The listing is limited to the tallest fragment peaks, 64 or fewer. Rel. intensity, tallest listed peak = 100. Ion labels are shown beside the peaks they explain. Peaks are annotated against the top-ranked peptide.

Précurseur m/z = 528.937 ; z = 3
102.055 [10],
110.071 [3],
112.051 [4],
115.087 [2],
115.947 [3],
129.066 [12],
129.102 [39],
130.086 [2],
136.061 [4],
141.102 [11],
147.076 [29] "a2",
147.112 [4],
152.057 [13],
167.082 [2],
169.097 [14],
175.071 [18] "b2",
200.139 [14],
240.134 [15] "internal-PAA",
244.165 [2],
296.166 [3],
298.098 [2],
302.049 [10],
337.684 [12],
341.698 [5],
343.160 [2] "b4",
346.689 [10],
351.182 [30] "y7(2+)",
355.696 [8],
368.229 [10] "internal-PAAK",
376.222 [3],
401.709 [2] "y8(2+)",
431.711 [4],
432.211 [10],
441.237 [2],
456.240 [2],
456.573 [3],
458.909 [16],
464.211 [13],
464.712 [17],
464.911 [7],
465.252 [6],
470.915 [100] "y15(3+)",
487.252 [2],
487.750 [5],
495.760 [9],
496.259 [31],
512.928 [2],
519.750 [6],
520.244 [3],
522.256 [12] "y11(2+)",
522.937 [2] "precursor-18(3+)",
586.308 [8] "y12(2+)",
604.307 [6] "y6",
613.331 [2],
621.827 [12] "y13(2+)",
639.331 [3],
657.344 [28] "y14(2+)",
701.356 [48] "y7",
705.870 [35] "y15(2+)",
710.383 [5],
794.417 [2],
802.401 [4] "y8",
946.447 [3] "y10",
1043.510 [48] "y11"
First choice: SSPAAKPGSTPSRPSSA (99%)
Modified residues: none | Chemical formula: C65H109N21O25 | Theoretical neutral mass: 1583.7903 Da | Protein's organism: Homo sapiens | Precursor neutral mass: 1583.789 Da | Order taken from the database: G8-S9, S12-A17

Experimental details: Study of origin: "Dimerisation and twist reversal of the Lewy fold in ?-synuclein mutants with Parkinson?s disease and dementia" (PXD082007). In terms of species, the sample is from Homo sapiens. The sample: material: brain; extract: sarkosyl-insoluble fraction; method: label-free LC-MS/MS, Q Exactive Plus. Cleavage enzyme: trypsin. Fragmented by HCD.